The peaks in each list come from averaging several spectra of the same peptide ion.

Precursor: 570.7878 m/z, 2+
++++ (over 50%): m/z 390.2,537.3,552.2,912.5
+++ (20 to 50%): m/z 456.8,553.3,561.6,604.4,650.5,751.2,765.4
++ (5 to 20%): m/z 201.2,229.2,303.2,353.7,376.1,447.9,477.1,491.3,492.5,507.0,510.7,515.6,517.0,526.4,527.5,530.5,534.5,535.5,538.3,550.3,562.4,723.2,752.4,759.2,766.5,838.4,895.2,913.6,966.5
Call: DIFDLFSQR
P(correct): 99%
Lower-ranked matches: -
Modified residues: none
Calculated mass: 1139.5611 Da
Fragment ions:
y7+: 912.5
y4+: 537.3
y3+: 390.2
y7++: 456.8
precursor-H2O++: 561.6
y6+: 765.4
b5+: 604.4
y5+: 650.5
a2+: 201.2
b2+: 229.2
b4+: 491.3
y7+ M+1: 913.6
y4+ M+1: 538.3
y2+: 303.2
b7+: 838.4
y7-H2O++: 447.9
b3+: 376.1
y6+ M+1: 766.5
b8+: 966.5

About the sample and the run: The sample is from Schizosaccharomyces pombe. Fragment ions were generated by CID. Low-resolution MS/MS; allow 0.5 m/z on fragment masses.